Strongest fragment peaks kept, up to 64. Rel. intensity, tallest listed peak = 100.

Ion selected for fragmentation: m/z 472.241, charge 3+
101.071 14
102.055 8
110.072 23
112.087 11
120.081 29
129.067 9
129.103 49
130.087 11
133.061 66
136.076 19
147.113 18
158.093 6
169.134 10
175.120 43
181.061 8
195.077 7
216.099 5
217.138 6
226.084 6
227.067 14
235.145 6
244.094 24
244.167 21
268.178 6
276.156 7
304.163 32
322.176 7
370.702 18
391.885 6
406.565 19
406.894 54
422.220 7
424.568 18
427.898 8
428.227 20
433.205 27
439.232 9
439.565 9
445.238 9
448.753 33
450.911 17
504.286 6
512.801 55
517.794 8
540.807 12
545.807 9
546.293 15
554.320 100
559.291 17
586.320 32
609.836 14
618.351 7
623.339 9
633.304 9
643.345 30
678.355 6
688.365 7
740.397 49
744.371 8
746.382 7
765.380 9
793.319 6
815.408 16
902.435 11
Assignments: 175.120 is y1, 304.163 is y2, 433.205 is y3, 546.293 is y4, 643.345 is y5, 322.176 is y5²⁺, 740.397 is y6, 370.702 is y6²⁺, 448.753 is y7²⁺, 512.801 is y8²⁺, 586.320 is y9²⁺, 244.094 is b2, 158.093 is y1-NH3, 504.286 is y8-NH3²⁺, 554.320 is y9-CH4SO²⁺, 226.084 is b2-H2O, 227.067 is b2-NH3, 216.099 is a2, 450.911 is prec-CH4SO³⁺, 101.071 is imm. Q, 102.055 is imm. E, 112.087 is imm. R-NH3
Call: DQM(+15.99)KRPPLEER
Match probability: 0.99
Mods: oxidation on M3
Observed mass: 1413.701 Da
Order not shown by the fragments: D1-Q2

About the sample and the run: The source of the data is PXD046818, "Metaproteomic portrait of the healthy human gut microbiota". Re-analysis of ten public label-free fecal metaproteomics datasets from healthy adults across several countries, aiming to define core and variable gut microbial functions and taxon contributions to metabolic pathways. Results are rank-based or averaged across datasets because preparation and analytical methods differ. Conditions of this sample: organism: human gut metagenome; material: feces; clinical group: healthy. Digest: trypsin. Which instrument and fragmentation? orbitrap and HCD.